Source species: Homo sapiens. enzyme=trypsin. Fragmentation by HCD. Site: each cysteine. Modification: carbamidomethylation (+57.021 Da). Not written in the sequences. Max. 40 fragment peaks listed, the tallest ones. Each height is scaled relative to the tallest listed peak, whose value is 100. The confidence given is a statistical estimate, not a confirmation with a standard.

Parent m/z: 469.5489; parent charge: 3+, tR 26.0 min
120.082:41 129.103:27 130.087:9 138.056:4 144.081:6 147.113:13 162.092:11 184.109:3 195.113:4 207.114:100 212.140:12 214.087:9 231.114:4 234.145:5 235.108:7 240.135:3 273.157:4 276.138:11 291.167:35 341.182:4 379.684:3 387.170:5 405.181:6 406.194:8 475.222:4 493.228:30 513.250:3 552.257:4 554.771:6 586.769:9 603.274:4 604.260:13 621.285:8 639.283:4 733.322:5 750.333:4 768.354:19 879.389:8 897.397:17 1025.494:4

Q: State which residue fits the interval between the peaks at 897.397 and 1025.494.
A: The observed gap, 128.097, agrees with the residue mass of lysine (K), 128.095.

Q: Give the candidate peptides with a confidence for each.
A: SFM[+15.9949]KEFQSDGSK
P(correct): 99%

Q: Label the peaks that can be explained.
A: 120.082 = imm(F), 129.103 = y_1-18, 130.087 = y_1-17, 147.113 = y_1, 207.114 = a_2, 234.145 = y_2, 235.108 = b_2, 273.157 = y_3-18, 276.138 = M[+15.9949]K internal, 291.167 = y_3, 387.170 = M[+15.9949]KE-18 internal, 405.181 = M[+15.9949]KE internal, 406.194 = y_4, 493.228 = y_5, 513.250 = y_9^2, 554.771 = y_10-64^2, 586.769 = y_10^2, 603.274 = y_6-18, 604.260 = y_6-17, 621.285 = y_6, 639.283 = b_5, 768.354 = y_7, 879.389 = y_8-18, 897.397 = y_8, 1025.494 = y_9

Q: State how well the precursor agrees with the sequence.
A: Using the theoretical m/z of 469.5467, one obtains an error of +4.6 ppm.

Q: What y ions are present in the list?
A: y1, y2, y3, y4, y5, y6, y7, y8, y9 and y10.

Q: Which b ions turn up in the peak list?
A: b2 and b5.